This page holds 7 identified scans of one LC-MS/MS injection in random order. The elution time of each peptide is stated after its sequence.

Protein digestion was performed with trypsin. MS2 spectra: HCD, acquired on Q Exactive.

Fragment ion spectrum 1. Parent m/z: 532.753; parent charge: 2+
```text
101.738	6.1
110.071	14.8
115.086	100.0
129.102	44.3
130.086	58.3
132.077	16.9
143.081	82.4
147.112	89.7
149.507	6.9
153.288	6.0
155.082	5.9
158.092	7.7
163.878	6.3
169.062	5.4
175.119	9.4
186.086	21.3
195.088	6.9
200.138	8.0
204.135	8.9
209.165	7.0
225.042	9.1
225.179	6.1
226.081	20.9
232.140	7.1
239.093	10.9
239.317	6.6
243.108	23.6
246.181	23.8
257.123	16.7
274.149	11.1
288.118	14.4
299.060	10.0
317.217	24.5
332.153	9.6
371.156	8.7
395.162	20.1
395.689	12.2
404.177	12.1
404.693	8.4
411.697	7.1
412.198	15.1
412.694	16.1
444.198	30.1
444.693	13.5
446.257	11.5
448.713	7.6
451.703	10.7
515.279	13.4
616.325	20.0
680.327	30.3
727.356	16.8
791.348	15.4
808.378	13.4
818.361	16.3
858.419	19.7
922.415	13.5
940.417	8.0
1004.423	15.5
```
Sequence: AANQM[+15.9949]SEAVK
Chance of being right: 0.99
Interpreted peaks: a2 115.086; y1-H2O 129.102; y1-NH3 130.086; b2 143.081; y1 147.112; internal-AN-CO 158.092; internal-AN 186.086; internal-NQ 243.108; y2 246.181; b3 257.123; internal-SEA 288.118; y3 317.217; y6-NH3^2 332.153; y7-H2O^2 395.689; y7^2 404.693; y4 446.257; y5-H2O 515.279; y6-CH4SO 616.325; y6 680.327; y7-NH3 791.348; y7 808.378; y8 922.415
Eluted at 5.6 min

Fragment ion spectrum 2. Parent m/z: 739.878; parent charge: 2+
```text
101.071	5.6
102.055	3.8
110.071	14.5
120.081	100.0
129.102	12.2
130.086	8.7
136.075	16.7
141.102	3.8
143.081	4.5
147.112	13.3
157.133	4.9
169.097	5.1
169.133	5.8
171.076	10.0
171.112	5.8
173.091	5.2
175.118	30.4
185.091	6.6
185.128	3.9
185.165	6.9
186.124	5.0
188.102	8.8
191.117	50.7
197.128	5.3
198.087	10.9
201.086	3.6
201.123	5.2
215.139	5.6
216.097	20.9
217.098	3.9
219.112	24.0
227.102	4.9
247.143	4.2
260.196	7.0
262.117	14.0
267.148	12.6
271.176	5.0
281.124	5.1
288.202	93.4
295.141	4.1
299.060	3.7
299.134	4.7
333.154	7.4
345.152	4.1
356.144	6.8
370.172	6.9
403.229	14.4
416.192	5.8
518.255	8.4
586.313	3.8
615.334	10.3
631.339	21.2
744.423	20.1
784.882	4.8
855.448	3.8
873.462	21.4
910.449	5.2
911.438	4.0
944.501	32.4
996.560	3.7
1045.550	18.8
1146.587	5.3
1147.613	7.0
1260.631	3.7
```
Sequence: AFNTTAEIIDDIR
Chance of being right: 0.99
Interpreted peaks: immonium E 102.055; immonium F 120.081; internal-TA 173.091; y1 175.118; internal-NT-CO 188.102; a2 191.117; internal-NT-H2O 198.087; internal-AE 201.086; internal-NT 216.097; b2 219.112; internal-FN 262.117; y2-NH3 271.176; y2 288.202; b3 333.154; y3 403.229; b4-H2O 416.192; y4 518.255; y5 631.339; y6 744.423; y7-H2O 855.448; y7 873.462; y8 944.501; y9 1045.550; y10 1146.587; y11 1260.631
Eluted at 108.6 min

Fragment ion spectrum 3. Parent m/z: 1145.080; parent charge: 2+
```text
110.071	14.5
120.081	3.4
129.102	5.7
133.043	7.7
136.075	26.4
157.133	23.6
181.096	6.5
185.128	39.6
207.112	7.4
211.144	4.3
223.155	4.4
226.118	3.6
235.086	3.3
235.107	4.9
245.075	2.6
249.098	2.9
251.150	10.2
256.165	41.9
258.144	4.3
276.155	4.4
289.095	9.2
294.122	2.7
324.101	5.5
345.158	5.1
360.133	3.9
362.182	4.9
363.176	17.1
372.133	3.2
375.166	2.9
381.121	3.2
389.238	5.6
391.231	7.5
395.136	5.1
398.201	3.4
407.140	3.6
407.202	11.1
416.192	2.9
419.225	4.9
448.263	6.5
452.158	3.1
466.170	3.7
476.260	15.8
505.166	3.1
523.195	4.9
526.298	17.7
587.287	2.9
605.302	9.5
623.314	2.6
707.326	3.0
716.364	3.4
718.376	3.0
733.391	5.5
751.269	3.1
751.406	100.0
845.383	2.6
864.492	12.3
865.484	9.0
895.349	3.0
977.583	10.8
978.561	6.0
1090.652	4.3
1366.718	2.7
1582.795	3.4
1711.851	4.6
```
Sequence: AIAYC[+57.0215]GATDEFILIPQHIEK
Chance of being right: 0.99
Interpreted peaks: immonium H 110.071; immonium F 120.081; y1-H2O 129.102; immonium C(cam) 133.043; immonium Y 136.075; a2 157.133; b2 185.128; internal-AY-CO 207.112; internal-IP 211.144; internal-HI-CO 223.155; internal-PQ 226.118; internal-AY 235.107; internal-DE 245.075; internal-HI 251.150; b3 256.165; y2-H2O 258.144; y2 276.155; internal-C[+57.0215]GA 289.095; internal-YC[+57.0215] 324.101; internal-PQH 363.176; internal-YC[+57.0215]G 381.121; y3 389.238; a4 391.231; internal-AYC[+57.0215] 395.136; b4 419.225; internal-AYC[+57.0215]G 452.158; internal-IPQH 476.260; y4 526.298; internal-PQHIE 605.302; y6-H2O 733.391; y6 751.406; y7 864.492; y8 977.583; y9 1090.652
Eluted at 117.3 min

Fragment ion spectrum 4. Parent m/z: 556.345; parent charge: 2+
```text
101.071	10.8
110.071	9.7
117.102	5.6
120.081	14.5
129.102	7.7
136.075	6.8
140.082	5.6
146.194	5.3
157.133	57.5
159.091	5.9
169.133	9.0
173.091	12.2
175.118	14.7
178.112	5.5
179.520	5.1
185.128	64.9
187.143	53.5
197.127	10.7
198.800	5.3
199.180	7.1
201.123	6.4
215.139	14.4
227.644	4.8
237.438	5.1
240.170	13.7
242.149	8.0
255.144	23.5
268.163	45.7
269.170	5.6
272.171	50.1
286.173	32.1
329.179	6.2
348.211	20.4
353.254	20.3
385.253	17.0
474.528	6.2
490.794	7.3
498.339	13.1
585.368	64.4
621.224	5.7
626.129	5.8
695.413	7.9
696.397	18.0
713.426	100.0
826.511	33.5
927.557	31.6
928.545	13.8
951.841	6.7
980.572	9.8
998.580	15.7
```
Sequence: IATIQSLLPR
Chance of being right: 0.99
Interpreted peaks: immonium Q 101.071; a2 157.133; internal-AT 173.091; y1 175.118; b2 185.128; internal-TI-CO 187.143; internal-TI-H2O 197.127; internal-SL 201.123; internal-TI 215.139; internal-IQ 242.149; y2-NH3 255.144; b3-H2O 268.163; y2 272.171; b3 286.173; internal-IQS 329.179; y6-H2O^2 348.211; y3 385.253; y9-H2O^2 490.794; y4 498.339; y5 585.368; y6-H2O 695.413; y6-NH3 696.397; y6 713.426; y7 826.511; y8 927.557; y9-H2O 980.572
Eluted at 101.8 min

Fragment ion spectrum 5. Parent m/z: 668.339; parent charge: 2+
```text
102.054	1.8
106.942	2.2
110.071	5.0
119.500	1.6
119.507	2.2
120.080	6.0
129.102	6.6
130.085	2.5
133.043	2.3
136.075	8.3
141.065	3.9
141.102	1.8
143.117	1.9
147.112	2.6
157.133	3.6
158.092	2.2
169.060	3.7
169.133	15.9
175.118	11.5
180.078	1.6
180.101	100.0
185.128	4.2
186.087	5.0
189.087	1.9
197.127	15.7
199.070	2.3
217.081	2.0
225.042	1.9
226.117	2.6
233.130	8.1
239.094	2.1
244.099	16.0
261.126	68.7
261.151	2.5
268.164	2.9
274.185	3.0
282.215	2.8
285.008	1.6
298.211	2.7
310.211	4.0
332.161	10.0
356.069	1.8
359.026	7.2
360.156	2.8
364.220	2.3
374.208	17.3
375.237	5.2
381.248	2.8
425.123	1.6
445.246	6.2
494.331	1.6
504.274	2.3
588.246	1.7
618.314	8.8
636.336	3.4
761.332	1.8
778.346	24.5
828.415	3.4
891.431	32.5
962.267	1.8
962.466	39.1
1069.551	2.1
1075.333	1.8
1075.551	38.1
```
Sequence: LM[+15.9949]IALC[+57.0215]NETVR
Chance of being right: 0.99
Interpreted peaks: immonium E 102.054; immonium C(cam) 133.043; internal-IA-CO 157.133; y1-NH3 158.092; y1 175.118; internal-IA 185.128; b2-CH4SO 197.127; a2 233.130; b2 261.126; y2 274.185; internal-IAL 298.211; b3-CH4SO 310.211; internal-M[+15.9949]IA 332.161; b3 374.208; y3 375.237; b4-CH4SO 381.248; b4 445.246; b5-CH4SO 494.331; y4 504.274; y5 618.314; parent-CH4SO^2 636.336; y6 778.346; y7 891.431; y8 962.466; y9 1075.551
Eluted at 75.4 min

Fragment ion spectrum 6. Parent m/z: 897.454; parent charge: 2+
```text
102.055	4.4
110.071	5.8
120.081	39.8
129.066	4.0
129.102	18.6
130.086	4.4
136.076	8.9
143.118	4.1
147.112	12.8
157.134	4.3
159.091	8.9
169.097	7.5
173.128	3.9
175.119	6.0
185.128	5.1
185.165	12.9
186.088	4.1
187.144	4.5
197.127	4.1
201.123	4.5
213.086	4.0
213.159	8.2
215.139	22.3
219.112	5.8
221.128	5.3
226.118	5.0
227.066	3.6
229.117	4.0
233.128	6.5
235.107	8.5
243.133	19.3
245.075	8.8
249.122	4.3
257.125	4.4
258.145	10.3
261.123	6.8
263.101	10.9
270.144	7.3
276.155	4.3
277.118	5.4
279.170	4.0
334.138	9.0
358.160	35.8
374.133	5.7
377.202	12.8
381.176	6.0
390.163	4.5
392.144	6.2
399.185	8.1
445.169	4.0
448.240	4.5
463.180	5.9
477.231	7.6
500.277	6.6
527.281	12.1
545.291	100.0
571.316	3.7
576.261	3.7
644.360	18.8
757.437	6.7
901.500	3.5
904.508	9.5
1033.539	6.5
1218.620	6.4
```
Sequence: IEDFAGQEFIVPATEK
Chance of being right: 0.99
Interpreted peaks: immonium E 102.055; immonium F 120.081; internal-AG 129.066; y1-H2O 129.102; y1-NH3 130.086; y1 147.112; internal-PA 169.097; internal-IV-CO 185.165; internal-GQ 186.088; internal-VP 197.127; internal-IV 213.159; a2 215.139; internal-FA 219.112; internal-ED-H2O 227.066; internal-DF-CO 235.107; b2 243.133; internal-ED 245.075; internal-EF-CO 249.122; internal-AGQ 257.125; y2-H2O 258.145; internal-DF 263.101; internal-PAT 270.144; y2 276.155; internal-EF 277.118; internal-DFA 334.138; b3 358.160; internal-EDF-H2O 374.133; y3 377.202; internal-EDF 392.144; internal-PATE 399.185; y4 448.240; internal-EDFA 463.180; y5-H2O 527.281; y5 545.291; b5 576.261; y6 644.360; y7 757.437; y8 904.508; y9 1033.539; y11 1218.620
Eluted at 108.9 min

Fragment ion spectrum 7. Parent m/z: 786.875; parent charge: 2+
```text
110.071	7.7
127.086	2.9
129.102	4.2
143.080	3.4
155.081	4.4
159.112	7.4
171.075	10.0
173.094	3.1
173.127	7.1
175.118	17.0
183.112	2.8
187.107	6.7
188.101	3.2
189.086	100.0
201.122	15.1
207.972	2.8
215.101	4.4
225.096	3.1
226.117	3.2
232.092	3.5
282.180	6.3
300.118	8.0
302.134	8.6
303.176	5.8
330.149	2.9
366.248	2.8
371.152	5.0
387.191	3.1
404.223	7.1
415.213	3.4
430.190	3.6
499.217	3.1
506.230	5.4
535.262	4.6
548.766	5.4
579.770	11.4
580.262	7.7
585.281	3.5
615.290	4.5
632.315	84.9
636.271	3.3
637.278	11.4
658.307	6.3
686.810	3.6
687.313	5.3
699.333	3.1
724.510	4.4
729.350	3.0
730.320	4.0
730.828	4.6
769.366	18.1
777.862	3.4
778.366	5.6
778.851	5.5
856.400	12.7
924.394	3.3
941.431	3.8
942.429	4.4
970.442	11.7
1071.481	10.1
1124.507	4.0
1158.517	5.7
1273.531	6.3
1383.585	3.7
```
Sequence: LSVDSTNSHPMTQR
Chance of being right: 0.99
Interpreted peaks: immonium H 110.071; internal-SV-CO 159.112; internal-ST-H2O 171.075; a2 173.127; y1 175.118; b2-H2O 183.112; internal-SV 187.107; internal-ST 189.086; b2 201.122; internal-VD 215.101; internal-SH 225.096; b3-H2O 282.180; internal-SVD 302.134; y2 303.176; y3-NH3 387.191; y3 404.223; b4 415.213; y4 535.262; y10^2 579.770; b6-H2O 585.281; y5-NH3 615.290; y5 632.315; y11^2 637.278; y12^2 686.810; y12^2 13C 687.313; b7-H2O 699.333; y13^2 730.320; y13^2 13C 730.828; y6 769.366; parent-H2O^2 777.862; parent-NH3^2 778.366; y7 856.400; b9-NH3 924.394; b9 941.431; b9 13C 942.429; y8 970.442; y9 1071.481; y10 1158.517; y11 1273.531
Eluted at 31.0 min